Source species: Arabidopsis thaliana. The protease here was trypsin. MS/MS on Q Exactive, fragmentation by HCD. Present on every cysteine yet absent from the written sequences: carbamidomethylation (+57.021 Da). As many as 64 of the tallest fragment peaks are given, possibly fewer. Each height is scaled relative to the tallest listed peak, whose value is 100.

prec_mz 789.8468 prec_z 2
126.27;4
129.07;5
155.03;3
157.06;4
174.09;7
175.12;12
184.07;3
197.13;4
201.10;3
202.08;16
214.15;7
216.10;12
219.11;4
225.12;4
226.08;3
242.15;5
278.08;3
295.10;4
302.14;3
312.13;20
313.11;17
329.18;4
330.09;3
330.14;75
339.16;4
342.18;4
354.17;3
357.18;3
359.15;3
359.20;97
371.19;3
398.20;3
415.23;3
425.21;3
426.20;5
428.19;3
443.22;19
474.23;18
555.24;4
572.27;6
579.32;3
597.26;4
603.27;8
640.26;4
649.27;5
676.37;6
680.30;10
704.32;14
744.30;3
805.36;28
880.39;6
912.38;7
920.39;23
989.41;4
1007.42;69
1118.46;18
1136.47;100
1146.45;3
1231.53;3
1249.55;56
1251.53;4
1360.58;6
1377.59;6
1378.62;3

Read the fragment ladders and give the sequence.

Precursor record: m/z 789.8468 | charge 2+ | neutral mass 1577.679 Da.

y series from the C-terminal end, starting value H2O + H+ (19.018):
y1 175.12: +156.10 = R
y3 359.20: +184.08 = a gap (could be P + S, in either order)
y4 474.23: +115.03 = D
y5 603.27: +129.04 = E
y6 704.32: +101.05 = T
y7 805.36: +101.04 = T
y8 920.39: +115.03 = D
y9 1007.42: +87.03 = S
y10 1136.47: +129.05 = E
y11 1249.55: +113.08 = L/I
Step from the final y ion to the whole peptide (MH+): 329.14 = a gap that this step does not resolve

b-ion series, N-terminus onward, starting at 1.007 (a proton):
b2 202.08: +201.07 = a gap (could be N + S, in either order)
b3 330.14: +128.06 = Q
b4 443.22: +113.08 = L/I
b5 572.27: +129.05 = E

Partial sequence: [201.07]QLESDTTED[184.08]R. I and L are not distinguished.

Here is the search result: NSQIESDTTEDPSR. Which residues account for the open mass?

NS weighs 201.075, for the gap of 201.07.
PS weighs 184.085, for the gap of 184.08.
Whole peptide: calculated 1577.681 Da, measured 1577.679.

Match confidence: 99%
Fragment annotation: 1136.47 (y10) | 359.20 (y3) | 330.14 (b3) | 1007.42 (y9) | 1249.55 (y11) | 805.36 (y7) | 920.39 (y8) | 312.13 (b3-H2O) | 443.22 (b4) | 1118.46 (y10-H2O) | 474.23 (y4) | 313.11 (b3-NH3) | 202.08 (b2) | 704.32 (y6) | 175.12 (y1) | 216.10 (int. SQ) | 680.30 (y12-H2O^2) | 603.27 (y5) | 174.09 (a2) | 214.15 (int. QI-CO) | 1360.58 (y12-NH3) | 572.27 (b5) | 242.15 (int. QI) | 426.20 (b4-NH3) | 989.41 (y9-H2O) | 329.18 (int. SQI) | 342.18 (y3-NH3) | 555.24 (b5-NH3) | 425.21 (b4-H2O) | 415.23 (a4) | 1231.53 (y11-H2O) | 371.19 (int. QIE) | 184.07 (b2-H2O) | 302.14 (a3)